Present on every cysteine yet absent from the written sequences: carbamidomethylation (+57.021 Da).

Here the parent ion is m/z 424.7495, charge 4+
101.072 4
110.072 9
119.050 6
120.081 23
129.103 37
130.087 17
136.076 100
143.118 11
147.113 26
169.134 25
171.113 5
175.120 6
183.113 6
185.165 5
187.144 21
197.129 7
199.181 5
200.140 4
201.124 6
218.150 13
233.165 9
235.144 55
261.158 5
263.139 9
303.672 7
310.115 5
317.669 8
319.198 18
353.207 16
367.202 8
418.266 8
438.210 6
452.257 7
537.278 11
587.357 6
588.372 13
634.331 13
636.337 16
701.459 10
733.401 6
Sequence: YVPVKGDHVIGIVTAK
Est. probability: 0.99
Competing matches: none
Molecular formula: C79H130N20O21
Monoisotopic mass: 1694.9719 Da
Precursor mass error: -1.8 ppm
Share of listed intensity explained: 70%
Cleavages seen: 8 of 15
From protein: Exosome complex component RRP40 (EXOSC3, Q9NQT5)
Location: 109-124
Protein's organism: Homo sapiens
Stretches of unproven order: Y1-V2, P3-K5, G6-V9, G11-I12
Peak annotations: 110.072 [H immonium] | 129.103 [y1-H2O] | 130.087 [y1-NH3] | 136.076 [Y immonium] | 143.118 [int IG-CO] | 147.113 [y1] | 169.134 [int VP-CO] | 171.113 [int IG] | 197.129 [int VP] | 200.140 [y2-H2O] | 201.124 [y2-NH3] | 218.150 [y2] | 235.144 [a2] | 263.139 [b2] | 310.115 [int GDH] | 319.198 [y3] | 418.266 [y4] | 438.210 [int KGDH] | 587.357 [b5] | 588.372 [y6] | 634.331 [int PVKGDH] | 701.459 [y7]

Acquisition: The sample comes from Homo sapiens. Recorded for this sample: material: peripheral blood mononuclear cells; treatment: inflammatory stimulation plus dexamethasone; extract: nuclear proteins; method: Q Exactive LC-MS/MS. The peptides come from proteins digested with trypsin. Method used for fragmentation: HCD.